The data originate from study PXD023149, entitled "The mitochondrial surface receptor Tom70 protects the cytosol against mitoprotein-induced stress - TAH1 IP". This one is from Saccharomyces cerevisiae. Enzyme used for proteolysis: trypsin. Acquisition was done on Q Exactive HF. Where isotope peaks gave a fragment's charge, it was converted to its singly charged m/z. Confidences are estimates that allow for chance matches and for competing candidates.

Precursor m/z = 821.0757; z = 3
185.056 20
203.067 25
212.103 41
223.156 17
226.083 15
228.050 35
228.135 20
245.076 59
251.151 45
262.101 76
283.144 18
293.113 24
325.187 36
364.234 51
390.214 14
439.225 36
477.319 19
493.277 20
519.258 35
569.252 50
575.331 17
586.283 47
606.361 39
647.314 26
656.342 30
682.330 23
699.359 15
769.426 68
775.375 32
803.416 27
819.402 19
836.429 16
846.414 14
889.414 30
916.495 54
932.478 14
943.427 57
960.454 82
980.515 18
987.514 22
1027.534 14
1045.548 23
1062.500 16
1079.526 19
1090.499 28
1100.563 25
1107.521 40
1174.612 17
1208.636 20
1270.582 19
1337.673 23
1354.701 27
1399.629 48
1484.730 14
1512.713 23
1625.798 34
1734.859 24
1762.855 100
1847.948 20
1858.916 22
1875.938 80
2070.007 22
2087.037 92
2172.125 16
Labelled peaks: 262.101 -> y2, 586.283 -> y5, 836.429 -> y7, 1354.701 -> y11, 390.214 -> b3, 519.258 -> b4, 647.314 -> b5, 775.375 -> b6, 889.414 -> b7, 960.454 -> b8, 1107.521 -> b9, 1270.582 -> b10, 1399.629 -> b11, 1512.713 -> b12, 1625.798 -> b13, 1762.855 -> b14, 1875.938 -> b15, 2087.037 -> b17, 1100.563 -> b18++, 245.076 -> y2-NH3, 569.252 -> y5-NH3, 819.402 -> y7-NH3, 932.478 -> y8-NH3, 1174.612 -> y10-NH3, 1337.673 -> y11-NH3, 1484.730 -> y12-NH3, 943.427 -> b8-NH3, 1090.499 -> b9-NH3, 1858.916 -> b15-NH3, 2070.007 -> b17-NH3, 1079.526 -> a9, 1734.859 -> a14, 1847.948 -> a15, 212.103 -> internal-PN, 223.156 -> internal-LH-CO, 228.135 -> internal-NL, 251.151 -> internal-LH, 293.113 -> internal-YE, 325.187 -> internal-LPN, 364.234 -> internal-ILH, 477.319 -> internal-ILHL, 493.277 -> internal-EILH
Best candidate: FNKEQQNAFYEILHLPNLNE
Reliability: high, 99%
Calculated mass: 2460.2074 Da; Error: -0.9 ppm; Intensity explained: 73%; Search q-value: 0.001; Protein match: Immunoglobulin G-binding protein A (spa, P38507); Protein positions: 216-235